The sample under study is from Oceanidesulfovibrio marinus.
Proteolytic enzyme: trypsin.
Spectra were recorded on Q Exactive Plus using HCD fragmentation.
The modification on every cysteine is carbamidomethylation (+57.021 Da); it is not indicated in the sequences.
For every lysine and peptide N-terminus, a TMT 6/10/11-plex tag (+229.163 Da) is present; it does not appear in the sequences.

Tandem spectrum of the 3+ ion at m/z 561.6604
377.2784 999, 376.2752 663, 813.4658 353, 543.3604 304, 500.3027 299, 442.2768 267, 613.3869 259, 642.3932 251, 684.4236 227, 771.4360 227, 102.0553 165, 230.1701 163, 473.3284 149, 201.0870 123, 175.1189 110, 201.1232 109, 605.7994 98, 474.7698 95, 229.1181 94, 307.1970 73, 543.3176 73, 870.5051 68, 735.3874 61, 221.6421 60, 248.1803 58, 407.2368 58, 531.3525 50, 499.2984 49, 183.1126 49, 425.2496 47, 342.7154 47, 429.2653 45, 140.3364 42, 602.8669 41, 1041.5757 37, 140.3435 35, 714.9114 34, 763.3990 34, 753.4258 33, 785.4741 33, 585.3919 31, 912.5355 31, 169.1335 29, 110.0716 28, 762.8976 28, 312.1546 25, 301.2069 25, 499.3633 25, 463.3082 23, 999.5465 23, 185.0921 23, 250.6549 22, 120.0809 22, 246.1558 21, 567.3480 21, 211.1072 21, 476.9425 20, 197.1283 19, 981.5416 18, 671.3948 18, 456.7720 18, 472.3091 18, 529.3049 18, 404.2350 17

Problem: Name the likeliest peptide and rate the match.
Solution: {"AQALAEVEVTPVAR": 0.99}

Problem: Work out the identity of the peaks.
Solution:
* 813.4658 = b6+
* 500.3027 = b3+
* 442.2768 = y4+
* 613.3869 = b4+
* 642.3932 = y6+
* 684.4236 = b5+
* 771.4360 = y7+
* 102.0553 = Imm-E
* 230.1701 = whole tag
* 175.1189 = y1+
* 870.5051 = y8+
* 221.6421 = y4++
* 425.2496 = y4-NH3+
* 429.2653 = b2+
* 1041.5757 = b8+
* 753.4258 = y7-H2O+
* 785.4741 = a6+
* 585.3919 = a4+
* 912.5355 = b7+
* 301.2069 = b1+
* 999.5465 = y9+
* 246.1558 = y2+
* 981.5416 = y9-H2O+
* 472.3091 = a3+

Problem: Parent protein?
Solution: Efflux RND transporter periplasmic adaptor subunit (DQK91_16955, A0A6P1ZDY5), residues 111 to 124; number of other genes with the same peptide: 1.